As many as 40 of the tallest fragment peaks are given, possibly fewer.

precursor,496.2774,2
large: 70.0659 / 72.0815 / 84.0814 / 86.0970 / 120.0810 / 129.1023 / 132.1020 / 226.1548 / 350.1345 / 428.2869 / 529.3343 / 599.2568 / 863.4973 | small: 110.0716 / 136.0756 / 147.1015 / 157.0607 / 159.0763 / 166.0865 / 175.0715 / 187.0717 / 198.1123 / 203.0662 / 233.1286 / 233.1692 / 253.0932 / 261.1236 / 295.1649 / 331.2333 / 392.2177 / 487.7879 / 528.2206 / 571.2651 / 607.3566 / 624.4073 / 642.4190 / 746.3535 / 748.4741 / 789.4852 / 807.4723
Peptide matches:
* SDFLTPKAI	99%
Modifications: none
Formula: C46H74N10O14
Intensity explained: 56%
Cleavages seen: 6 of 8
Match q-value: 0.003
Marked peaks: imm. P at 70.0659 | imm. K-NH3 at 84.0814 | imm. L/I at 86.0970 | imm. F at 120.0810 | y1 at 132.1020 | a2 at 175.0715 | b2 at 203.0662 | internal PK at 226.1548 | y3 at 331.2333 | b3 at 350.1345 | y4 at 428.2869 | y5 at 529.3343 | y6-H2O at 624.4073 | y6 at 642.4190 | y7 at 789.4852

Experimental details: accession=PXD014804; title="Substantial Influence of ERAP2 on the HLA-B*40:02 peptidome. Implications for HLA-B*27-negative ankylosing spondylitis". This one is from Homo sapiens. Sample details: strain: HMy2.C1R transfected with HLA-B*40:02; material: B lymphoblastoid cells; extract: HLA class I-bound peptides (W6/32 immunoaffinity, acid elution). Note that the peptides were measured with no protease digestion. The instrument in this experiment was Q Exactive; ions were fragmented by HCD.